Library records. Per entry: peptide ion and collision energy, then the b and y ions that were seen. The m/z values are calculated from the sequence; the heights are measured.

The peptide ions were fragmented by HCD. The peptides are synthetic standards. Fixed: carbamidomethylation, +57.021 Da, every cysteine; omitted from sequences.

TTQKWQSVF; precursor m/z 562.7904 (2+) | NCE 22
166.086  100 = y1; 203.103  52 = b2; 265.155  33 = y2; 352.187  12 = y3; 387.201  10 = b6++; 430.717  62 = b7++; 459.256  7 = b4; 461.743  23 = y7++;
480.245  100 = y4; 512.267  20 = y8++; 645.336  13 = b5; 666.325  7 = y5; 773.394  52 = b6; 794.420  33 = y6; 860.426  84 = b7; 922.478  67 = y7;
959.495  86 = b8

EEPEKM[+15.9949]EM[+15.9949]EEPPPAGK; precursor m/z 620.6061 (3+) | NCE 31
147.113  3 = y1; 204.134  7 = y2; 259.092  21 = b2; 275.171  1 = y3; 283.668  23 = y6++; 372.224  13 = y4; 469.277  24 = y5; 518.702  22 = b8++;
566.330  100 = y6; 688.315  12 = y12++; 695.372  5 = y7; 752.837  5 = y13++; 801.363  72 = y14++; 824.415  7 = y8; 1036.396  10 = b8; 1247.528  1 = y11

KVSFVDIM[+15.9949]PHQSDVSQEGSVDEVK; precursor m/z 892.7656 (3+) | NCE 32
147.113  73 = y1; 228.171  68 = b2; 246.181  77 = y2; 315.203  23 = b3; 375.224  36 = y3; 490.251  77 = y4; 561.340  23 = b5; 585.802  18 = b10++;
676.366  82 = b6; 733.373  68 = y7; 750.861  45 = b13++; 789.451  18 = b7; 800.395  86 = b14++; 822.379  32 = y15++; 862.415  68 = y8; 870.905  91 = y16++;
936.486  36 = b8; 990.474  18 = y9; 1000.973  36 = b18++; 1058.479  45 = y19++; 1077.506  82 = y10; 1108.013  32 = y20++; 1170.598  23 = b10; 1176.574  45 = y11;
1181.547  27 = y21++; 1216.058  23 = b22++; 1225.063  100 = y22++; 1274.597  27 = y23++; 1291.601  27 = y12; 1378.633  82 = y13; 1506.692  41 = y14; 1740.803  36 = y16

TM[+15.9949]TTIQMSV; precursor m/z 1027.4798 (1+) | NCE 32
205.118  17 = y2; 249.090  100 = b2; 350.138  46 = b3; 451.186  54 = b4; 464.217  9 = y4; 564.270  19 = b5; 692.328  17 = b6

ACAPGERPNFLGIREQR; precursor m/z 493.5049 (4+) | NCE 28
232.075  13 = b2; 303.112  3 = b3; 303.178  4 = y2; 524.618  3 = y13+++; 556.969  100 = y14+++; 580.648  88 = y15+++; 615.341  1 = y10++; 633.992  14 = y16+++

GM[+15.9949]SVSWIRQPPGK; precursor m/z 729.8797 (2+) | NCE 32
147.113  25 = y1; 205.064  26 = b2; 292.096  20 = b3; 301.187  26 = y3; 398.240  70 = y4; 526.298  21 = y5; 534.801  22 = y9++; 584.335  21 = y10++;
627.851  22 = y11++; 682.399  37 = y6; 795.484  43 = y7; 981.563  25 = y8; 1061.520  36 = b9; 1068.595  100 = y9; 1254.695  24 = y11

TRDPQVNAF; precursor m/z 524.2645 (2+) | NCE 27
166.086  62 = y1; 237.123  44 = y2; 258.156  9 = b2; 299.651  18 = b5++; 349.185  20 = b6++; 351.166  14 = y3; 373.183  19 = b3; 406.206  35 = b7++;
441.725  85 = b8++; 450.235  3 = y4; 470.236  3 = b4; 598.294  100 = b5; 675.346  2 = y6; 697.363  85 = b6; 790.373  1 = y7; 811.406  79 = b7;
882.443  55 = b8

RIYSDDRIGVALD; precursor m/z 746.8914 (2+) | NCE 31
247.129  11 = y2; 270.192  4 = b2; 318.166  2 = y3; 433.256  3 = b3; 453.725  16 = b7++; 510.267  5 = b8++; 530.767  4 = y10++; 538.778  9 = b9++;
588.312  12 = b10++; 623.831  31 = b11++; 635.315  100 = b5; 680.373  83 = b12++; 743.441  56 = y7; 750.342  52 = b6; 858.468  88 = y8; 906.443  4 = b7;
1060.527  8 = y10; 1223.590  13 = y11; 1336.674  14 = y12

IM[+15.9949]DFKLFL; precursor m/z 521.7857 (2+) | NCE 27
132.102  48 = y1; 261.127  43 = b2; 279.170  52 = y2; 326.162  2 = b5++; 376.154  20 = b3; 382.704  7 = b6++; 392.254  3 = y3; 456.238  30 = b7++;
465.244  40 = y7++; 520.349  17 = y4; 523.222  13 = b4; 667.418  27 = y5; 764.401  53 = b6; 782.445  98 = y6; 911.470  39 = b7; 929.480  100 = y7

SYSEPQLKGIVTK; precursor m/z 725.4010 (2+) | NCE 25
147.113  10 = y1; 248.160  33 = y2; 251.103  24 = b2; 338.135  15 = b3; 347.229  13 = y3; 467.177  5 = b4; 492.316  54 = y9++; 517.334  15 = y5;
556.837  7 = y10++; 600.353  52 = y11++; 645.429  9 = y6; 681.885  4 = y12++; 758.513  3 = y7; 805.373  4 = b7; 933.468  2 = b8; 983.625  100 = y9;
990.489  3 = b9; 1103.573  14 = b10; 1199.699  21 = y11; 1202.642  20 = b11

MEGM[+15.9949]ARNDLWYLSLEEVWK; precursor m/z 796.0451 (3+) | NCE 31
147.113  11 = y1; 261.090  17 = b2; 318.112  5 = b3; 333.192  47 = y2; 432.261  16 = y3; 461.181  17 = b8++; 517.723  6 = b9++; 561.303  16 = y4;
610.763  22 = b10++; 690.346  23 = y5; 692.285  19 = b6; 748.837  2 = b12++; 803.430  28 = y6; 890.462  100 = y7; 921.355  33 = b8; 1003.546  64 = y8;
1034.439  67 = b9; 1063.522  14 = y17++; 1166.609  37 = y9; 1220.519  37 = b10; 1352.688  8 = y10; 1383.582  10 = b11

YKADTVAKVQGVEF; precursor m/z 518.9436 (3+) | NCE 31
166.086  100 = y1; 292.166  18 = b2; 295.129  7 = y2; 363.203  5 = b3; 439.243  1 = y8++; 478.230  7 = b4; 488.777  1 = y9++; 552.806  3 = b10++;
579.277  9 = y5; 581.317  15 = b11++; 630.851  10 = b12++; 678.346  12 = y6; 695.372  9 = b13++; 696.380  4 = y13++; 749.383  10 = b7; 806.441  2 = y7;
877.478  5 = y8; 976.546  3 = y9

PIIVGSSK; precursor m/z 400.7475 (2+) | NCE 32
147.113  21 = y1; 211.144  61 = b2; 234.145  28 = y2; 321.177  19 = y3; 324.228  11 = b3; 378.198  69 = y4; 423.297  2 = b4; 477.267  68 = y5;
590.351  100 = y6; 703.435  39 = y7

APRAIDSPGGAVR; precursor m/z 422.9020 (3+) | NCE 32
175.119  11 = y1; 274.187  3 = y2; 278.664  46 = y6++; 312.677  2 = b6++; 322.180  1 = y7++; 325.198  4 = b3; 345.224  3 = y3; 356.193  2 = b7++;
396.235  5 = b4; 402.246  22 = y4; 459.267  100 = y5; 509.319  7 = b5; 556.320  40 = y6; 598.331  2 = y12++; 624.346  54 = b6; 643.352  5 = y7;
711.378  31 = b7; 758.379  2 = y8